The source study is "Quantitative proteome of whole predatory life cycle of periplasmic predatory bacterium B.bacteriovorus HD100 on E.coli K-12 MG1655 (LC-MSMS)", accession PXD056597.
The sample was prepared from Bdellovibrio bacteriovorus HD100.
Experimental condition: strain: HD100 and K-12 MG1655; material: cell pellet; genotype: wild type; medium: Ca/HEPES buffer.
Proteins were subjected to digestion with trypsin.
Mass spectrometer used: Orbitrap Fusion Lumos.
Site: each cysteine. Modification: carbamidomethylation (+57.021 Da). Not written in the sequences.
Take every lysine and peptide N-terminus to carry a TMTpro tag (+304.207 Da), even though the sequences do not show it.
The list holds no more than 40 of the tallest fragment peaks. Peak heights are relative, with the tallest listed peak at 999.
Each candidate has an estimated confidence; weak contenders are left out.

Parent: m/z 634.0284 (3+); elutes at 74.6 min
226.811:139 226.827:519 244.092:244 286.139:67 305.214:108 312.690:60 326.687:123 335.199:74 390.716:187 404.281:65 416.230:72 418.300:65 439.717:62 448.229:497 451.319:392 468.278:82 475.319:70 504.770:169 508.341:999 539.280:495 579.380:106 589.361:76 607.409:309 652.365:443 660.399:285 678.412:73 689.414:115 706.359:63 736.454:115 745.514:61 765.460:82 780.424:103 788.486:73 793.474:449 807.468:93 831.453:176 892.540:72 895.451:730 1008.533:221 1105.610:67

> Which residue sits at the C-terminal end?
K = lysine.

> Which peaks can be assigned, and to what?
244.092 QD internal, 286.139 VGE internal, 305.214 intact tag, 451.319 y1, 508.341 y2, 539.280 b2, 607.409 y3, 652.365 b3, 736.454 y4, 780.424 b4, 793.474 y5, 831.453 b5-CH4SO, 892.540 y6, 895.451 b5, 1008.533 b6

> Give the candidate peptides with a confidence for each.
- SM(ox)IQDLVGEVGK - 0.99

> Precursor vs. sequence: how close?
The expected m/z is 634.0284, making the error +0.1 ppm.

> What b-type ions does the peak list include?
b2, b3, b4, b5 and b6.

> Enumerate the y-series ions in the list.
y1, y2, y3, y4, y5 and y6.

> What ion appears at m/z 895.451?
Identity of m/z 895.451: b5 - the first 5 residues (SMIQD), charge 1+.